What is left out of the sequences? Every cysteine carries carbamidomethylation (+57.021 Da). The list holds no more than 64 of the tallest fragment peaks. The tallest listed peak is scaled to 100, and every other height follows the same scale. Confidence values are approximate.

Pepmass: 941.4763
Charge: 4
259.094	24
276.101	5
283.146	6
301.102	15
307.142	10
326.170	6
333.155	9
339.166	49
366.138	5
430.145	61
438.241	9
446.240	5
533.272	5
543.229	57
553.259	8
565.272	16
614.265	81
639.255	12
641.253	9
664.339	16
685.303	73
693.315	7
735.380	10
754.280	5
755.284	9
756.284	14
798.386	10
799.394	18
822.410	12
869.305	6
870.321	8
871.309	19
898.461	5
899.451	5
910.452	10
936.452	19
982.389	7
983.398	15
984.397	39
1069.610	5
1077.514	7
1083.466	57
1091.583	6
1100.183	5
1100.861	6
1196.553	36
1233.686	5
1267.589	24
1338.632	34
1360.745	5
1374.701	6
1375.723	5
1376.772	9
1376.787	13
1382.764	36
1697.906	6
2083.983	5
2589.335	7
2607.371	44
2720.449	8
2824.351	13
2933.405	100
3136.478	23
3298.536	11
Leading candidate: [-17.0265]-QVQVDCACVLPAQEPHLHPLLPDLLNSAVFQDR, very likely, 90%
Modified residues: cyclisation to pyroglutamate on the N-terminus | Share of listed intensity explained: 19% | Bonds covered: 13 of 32 | Protein match: UMP-CMP kinase 2, mitochondrial (Cmpk2, Q3U5Q7) | Measured neutral mass: 3761.876 Da | Stretches of unproven order: Q1-Q3, C6-V9, P11-E14, P15-H18, P19-L21, P22-L25, F30-R33
Peak labels:
339.166 → b3
2607.371 → y23
936.452 → y8
565.272 → y4
664.339 → y5
822.410 → y7
735.380 → y6
438.241 → b4
2720.449 → y24
553.259 → b5
2589.335 → y23-H2O
1374.701 → y12
1091.583 → y19 2+
1697.906 → y15
1360.745 → y24 2+

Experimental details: Sample origin: Mus musculus. The sample: strain: NOD; material: pancreatic islets. Proteins were digested with trypsin. Instrument used: timsTOF. Fragment m/z values are singly charged equivalents where a charge could be assigned, and as recorded otherwise.